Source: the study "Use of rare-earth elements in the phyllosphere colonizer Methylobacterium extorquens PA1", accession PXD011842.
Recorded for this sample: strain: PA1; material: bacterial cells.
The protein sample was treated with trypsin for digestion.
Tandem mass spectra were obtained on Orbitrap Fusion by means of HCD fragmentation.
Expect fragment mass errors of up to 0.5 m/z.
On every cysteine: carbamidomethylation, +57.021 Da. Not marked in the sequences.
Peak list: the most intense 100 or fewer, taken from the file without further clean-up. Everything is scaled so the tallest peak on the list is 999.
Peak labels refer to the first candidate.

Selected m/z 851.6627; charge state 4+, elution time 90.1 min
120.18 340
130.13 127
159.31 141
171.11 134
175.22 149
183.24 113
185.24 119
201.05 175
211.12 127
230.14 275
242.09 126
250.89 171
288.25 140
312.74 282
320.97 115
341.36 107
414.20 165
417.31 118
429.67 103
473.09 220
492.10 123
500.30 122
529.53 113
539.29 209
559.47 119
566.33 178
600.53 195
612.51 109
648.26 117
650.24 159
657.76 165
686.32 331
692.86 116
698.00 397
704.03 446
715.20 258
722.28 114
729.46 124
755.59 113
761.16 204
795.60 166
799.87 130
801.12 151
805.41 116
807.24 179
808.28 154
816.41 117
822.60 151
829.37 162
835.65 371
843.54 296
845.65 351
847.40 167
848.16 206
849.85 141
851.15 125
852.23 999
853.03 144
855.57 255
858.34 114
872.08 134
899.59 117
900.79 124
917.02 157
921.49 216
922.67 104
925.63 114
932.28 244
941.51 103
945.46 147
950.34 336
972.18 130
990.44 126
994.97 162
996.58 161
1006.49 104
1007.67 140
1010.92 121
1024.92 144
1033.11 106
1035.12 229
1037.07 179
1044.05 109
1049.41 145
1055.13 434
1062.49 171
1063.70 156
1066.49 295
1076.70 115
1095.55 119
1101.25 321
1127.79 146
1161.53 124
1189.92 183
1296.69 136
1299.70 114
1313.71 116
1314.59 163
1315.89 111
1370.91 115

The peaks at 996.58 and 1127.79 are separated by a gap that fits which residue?
For a gap of 131.21, the match is methionine (M), with residue mass 131.04.

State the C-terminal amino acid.
It is arginine (R).

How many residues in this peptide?
32 amino acid residues.

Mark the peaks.
* 120.18 = imm(F)
* 171.11 = b2
* 175.22 = y1
* 341.36 = b4
* 539.29 = y4
* 704.03 = y20 3+
* 799.87 = y15 2+
* 835.65 = y16 2+
* 847.40 = precursor-H2O 4+
* 899.59 = y17 2+
* 950.34 = y18 2+ or y26 3+
* 996.58 = y9
* 1006.49 = y19 2+
* 1055.13 = y20 2+
* 1127.79 = y10
* 1313.71 = y12
* 1370.91 = y13

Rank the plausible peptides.
#1 AVGLTNDTSCEFPITQADLGDAMGLSTVHINR (99%)